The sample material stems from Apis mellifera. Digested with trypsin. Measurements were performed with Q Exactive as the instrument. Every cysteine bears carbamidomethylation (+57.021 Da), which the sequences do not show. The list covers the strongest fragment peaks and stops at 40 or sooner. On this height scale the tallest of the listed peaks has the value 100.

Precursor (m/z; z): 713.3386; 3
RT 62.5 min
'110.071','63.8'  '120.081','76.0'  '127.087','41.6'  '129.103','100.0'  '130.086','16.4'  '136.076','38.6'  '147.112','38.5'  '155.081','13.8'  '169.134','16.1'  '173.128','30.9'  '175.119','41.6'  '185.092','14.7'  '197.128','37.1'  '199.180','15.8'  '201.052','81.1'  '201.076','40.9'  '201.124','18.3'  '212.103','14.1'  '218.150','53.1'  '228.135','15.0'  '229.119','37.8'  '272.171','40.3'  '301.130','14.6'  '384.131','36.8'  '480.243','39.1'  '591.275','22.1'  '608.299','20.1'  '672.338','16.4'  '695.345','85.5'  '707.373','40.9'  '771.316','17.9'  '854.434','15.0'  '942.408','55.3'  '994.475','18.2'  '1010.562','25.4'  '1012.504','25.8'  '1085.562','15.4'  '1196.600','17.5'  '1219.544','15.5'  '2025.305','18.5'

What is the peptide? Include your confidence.
GPQLYHMDPSGTFVQFDAK
Posterior probability: 99%

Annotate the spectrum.
147.112 -> y1 | 218.150 -> y2 | 480.243 -> y4 | 608.299 -> y5 | 707.373 -> y6 | 854.434 -> y7 | 1012.504 -> y9 | 1196.600 -> y11 | 155.081 -> b2 | 942.408 -> b8 | 129.103 -> y1-H2O | 130.086 -> y1-NH3 | 201.124 -> y2-NH3 | 591.275 -> y5-NH3 | 127.087 -> a2 | 185.092 -> int. PS | 228.135 -> int. VQ | 301.130 -> int. YH | 384.131 -> int. HMD | 110.071 -> Imm-H | 120.081 -> Imm-F | 136.076 -> Imm-Y

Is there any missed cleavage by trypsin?
No.

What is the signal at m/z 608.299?
For m/z 608.299, the assignment is y5: the last 5 residues (QFDAK), charge 1+.